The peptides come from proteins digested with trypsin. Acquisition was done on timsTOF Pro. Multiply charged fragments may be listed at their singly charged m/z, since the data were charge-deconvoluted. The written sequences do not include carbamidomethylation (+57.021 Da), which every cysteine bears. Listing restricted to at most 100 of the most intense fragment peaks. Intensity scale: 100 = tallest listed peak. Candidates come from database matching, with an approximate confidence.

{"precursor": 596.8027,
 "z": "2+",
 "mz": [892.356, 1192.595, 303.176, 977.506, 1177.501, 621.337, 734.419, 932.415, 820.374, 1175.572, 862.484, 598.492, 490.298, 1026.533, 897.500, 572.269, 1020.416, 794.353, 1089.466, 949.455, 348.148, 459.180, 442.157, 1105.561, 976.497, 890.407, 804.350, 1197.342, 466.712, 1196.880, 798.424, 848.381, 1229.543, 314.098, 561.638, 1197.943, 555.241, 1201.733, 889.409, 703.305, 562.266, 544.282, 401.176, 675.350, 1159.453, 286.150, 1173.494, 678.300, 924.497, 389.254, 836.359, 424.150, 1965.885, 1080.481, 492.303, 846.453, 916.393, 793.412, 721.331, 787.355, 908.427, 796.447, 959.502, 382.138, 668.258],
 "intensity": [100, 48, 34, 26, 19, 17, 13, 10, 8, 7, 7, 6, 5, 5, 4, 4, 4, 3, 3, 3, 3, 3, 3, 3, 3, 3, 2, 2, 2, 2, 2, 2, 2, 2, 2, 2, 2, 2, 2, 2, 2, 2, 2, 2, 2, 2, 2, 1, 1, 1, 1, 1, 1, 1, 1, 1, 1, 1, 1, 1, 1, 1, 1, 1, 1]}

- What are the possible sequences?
  SQDQIMTK[hydroxyisobutyryl]R (confidence 0.90)

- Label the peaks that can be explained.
  p (1192.595), y(7) (977.506), y(4) (621.337), y(5) (734.419), y(6) (862.484), y(3) (490.298), b(5) (572.269), b(4) (459.180), b(4)-NH3 (442.157), y(8) (1105.561), b(7) (804.350), b(3)-NH3 (314.098), b(5)-NH3 (555.241), b(6) (703.305), y(8)-H2O²⁺ (544.282), y(2) (389.254), y(7)-H2O (959.502)